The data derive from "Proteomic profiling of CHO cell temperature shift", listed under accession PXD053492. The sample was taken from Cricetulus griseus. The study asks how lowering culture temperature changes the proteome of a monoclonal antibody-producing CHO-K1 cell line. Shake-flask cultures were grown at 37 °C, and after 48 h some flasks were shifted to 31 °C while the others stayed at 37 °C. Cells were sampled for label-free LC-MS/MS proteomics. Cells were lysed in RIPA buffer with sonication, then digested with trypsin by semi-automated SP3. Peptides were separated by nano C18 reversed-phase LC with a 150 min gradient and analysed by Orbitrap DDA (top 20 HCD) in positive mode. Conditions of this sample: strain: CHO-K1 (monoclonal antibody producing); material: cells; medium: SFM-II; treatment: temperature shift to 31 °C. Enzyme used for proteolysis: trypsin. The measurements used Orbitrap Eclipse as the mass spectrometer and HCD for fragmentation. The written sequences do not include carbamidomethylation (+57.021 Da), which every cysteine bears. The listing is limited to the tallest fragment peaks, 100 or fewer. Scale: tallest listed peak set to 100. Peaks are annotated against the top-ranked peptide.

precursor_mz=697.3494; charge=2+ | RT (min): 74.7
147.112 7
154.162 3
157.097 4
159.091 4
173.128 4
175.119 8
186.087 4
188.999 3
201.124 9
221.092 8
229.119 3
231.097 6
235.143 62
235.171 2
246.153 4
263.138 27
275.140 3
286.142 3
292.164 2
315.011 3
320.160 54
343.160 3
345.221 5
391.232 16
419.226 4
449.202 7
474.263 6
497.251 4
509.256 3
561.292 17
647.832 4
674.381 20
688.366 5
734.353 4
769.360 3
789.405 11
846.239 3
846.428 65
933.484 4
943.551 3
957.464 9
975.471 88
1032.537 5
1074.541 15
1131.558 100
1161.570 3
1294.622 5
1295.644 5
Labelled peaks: 1131.558 [y11], 975.471 [y9], 846.428 [y8], 235.143 [a2], 320.160 [b3], 263.138 [b2], 674.381 [y6], 561.292 [y5], 391.232 [a4], 1074.541 [y10], 789.405 [y7], 201.124 [int(LS)], 957.464 [y9-H2O], 221.092 [int(YG)], 175.119 [y1], 449.202 [int(YGVE)], 474.263 [y4], 345.221 [y3], 1294.622 [y12], 157.097 [int(GV)], 246.153 [y2], 419.226 [b4], 173.128 [int(LS-CO)], 229.119 [int(VE)], 343.160 [int(GVEG)], 292.164 [a3]
Top candidate: VYGVEGDLSEVAR - 99%
Modified residues: none
Calculated monoisotopic mass: 1392.6885 Da
Explained intensity: 87%
Bond coverage: 12 of 12
Protein match: Diphosphomevalonate decarboxylase (Mvd, G3GRT8)
Location: 142-154
Residues whose order the peaks leave open: none